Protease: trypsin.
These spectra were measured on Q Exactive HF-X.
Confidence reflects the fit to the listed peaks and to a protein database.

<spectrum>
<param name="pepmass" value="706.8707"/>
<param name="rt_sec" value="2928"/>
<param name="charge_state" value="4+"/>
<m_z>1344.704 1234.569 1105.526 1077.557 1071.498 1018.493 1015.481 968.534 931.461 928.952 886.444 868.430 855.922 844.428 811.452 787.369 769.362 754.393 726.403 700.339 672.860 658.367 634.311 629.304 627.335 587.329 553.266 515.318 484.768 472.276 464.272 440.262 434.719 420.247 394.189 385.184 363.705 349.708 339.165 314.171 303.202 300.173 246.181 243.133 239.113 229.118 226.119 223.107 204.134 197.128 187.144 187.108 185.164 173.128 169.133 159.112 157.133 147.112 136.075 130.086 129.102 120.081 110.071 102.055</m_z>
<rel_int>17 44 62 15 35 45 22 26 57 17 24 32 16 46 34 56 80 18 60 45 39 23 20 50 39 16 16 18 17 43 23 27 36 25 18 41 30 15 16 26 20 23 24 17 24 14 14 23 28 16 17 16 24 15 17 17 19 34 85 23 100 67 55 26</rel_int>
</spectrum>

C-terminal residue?
Lysine, K.

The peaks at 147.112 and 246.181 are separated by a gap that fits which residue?
The spacing of 99.069 matches valine (V), whose residue mass is 99.068.

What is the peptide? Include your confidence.
  GRHLYVLEFSDYPGIHEPLEPEVK	90%

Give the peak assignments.
102.055 [imm E], 110.071 [imm H], 120.081 [imm F], 129.102 [y1-H2O], 130.086 [y1-NH3], 136.075 [imm Y], 147.112 [y1], 246.181 [y2], 314.171 [b5^2], 363.705 [b6^2], 420.247 [b7^2], 464.272 [b4], 472.276 [y4], 484.768 [b8^2], 627.335 [b5], 672.860 [y12^2], 726.403 [b6], 754.393 [y13^2], 811.452 [y7], 928.952 [y16^2], 968.534 [b8], 1077.557 [y9], 1344.704 [y12]
Probably mixed in: HTFSGVASVESSSGEAFHVGK, charge 3, m/z 707.34; its peaks: 204.134 [y2], 239.113 [b2], 303.202 [y3], 440.262 [y4], 587.329 [y5], 629.304 [b6], 658.367 [y6], 700.339 [b7], 787.369 [b8], 844.428 [y8], 886.444 [b9], 931.461 [y9], 1015.481 [b10], 1018.493 [y10], 1105.526 [y11], 1234.569 [y12]